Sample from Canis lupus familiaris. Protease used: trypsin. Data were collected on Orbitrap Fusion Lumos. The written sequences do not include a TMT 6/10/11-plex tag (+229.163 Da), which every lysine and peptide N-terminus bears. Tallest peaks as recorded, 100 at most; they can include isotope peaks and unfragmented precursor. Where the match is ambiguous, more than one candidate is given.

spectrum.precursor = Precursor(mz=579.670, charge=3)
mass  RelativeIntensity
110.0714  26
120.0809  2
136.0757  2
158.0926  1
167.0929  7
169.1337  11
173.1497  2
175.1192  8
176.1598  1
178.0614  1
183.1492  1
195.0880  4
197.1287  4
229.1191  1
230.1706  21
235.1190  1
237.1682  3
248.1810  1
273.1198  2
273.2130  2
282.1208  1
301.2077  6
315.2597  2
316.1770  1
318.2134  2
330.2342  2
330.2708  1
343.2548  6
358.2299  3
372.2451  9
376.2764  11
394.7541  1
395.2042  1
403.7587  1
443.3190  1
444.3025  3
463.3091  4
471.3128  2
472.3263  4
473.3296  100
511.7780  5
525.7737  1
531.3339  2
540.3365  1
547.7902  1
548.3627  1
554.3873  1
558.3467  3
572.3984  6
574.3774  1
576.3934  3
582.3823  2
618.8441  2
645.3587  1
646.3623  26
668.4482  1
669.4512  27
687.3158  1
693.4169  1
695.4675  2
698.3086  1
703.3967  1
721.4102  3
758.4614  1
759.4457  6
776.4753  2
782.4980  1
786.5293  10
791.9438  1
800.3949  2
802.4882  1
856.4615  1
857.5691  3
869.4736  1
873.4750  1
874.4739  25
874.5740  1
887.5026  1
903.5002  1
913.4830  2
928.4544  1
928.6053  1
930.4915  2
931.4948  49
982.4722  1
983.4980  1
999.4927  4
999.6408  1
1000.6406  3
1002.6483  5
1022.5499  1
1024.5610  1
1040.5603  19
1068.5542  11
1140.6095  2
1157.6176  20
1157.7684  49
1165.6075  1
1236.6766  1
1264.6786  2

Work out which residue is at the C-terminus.
Lysine, written K.

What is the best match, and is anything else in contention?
{"ITSDLDGHPVPK": "99%"}

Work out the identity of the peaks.
473.3296 is y2; 931.4948 is b7; 669.4512 is y4; 110.0714 is immonium H; 646.3623 is b4; 874.4739 is b6; 230.1706 is tag ion; 1040.5603 is a8; 1068.5542 is b8; 169.1337 is int PV-28; 376.2764 is y1; 167.0929 is int GH-28; 343.2548 is b1; 572.3984 is y3; 759.4457 is b5; 197.1287 is int PV; 195.0880 is int GH; 444.3025 is b2; 237.1682 is y2^2; 315.2597 is a1; 531.3339 is b3; 1264.6786 is b10; 913.4830 is b7-18; 1165.6075 is b9; 554.3873 is y3-18; 235.1190 is int HP; 856.4615 is b6-18; 903.5002 is a7; 403.7587 is y5^2; 525.7737 is b8-18^2; 1236.6766 is a10; 229.1191 is int DL

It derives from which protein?
transketolase (TKT, A0A8P0P403), residues 179 to 190.

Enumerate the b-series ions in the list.
b1, b2, b3, b4, b5, b6, b7, b8, b9 and b10.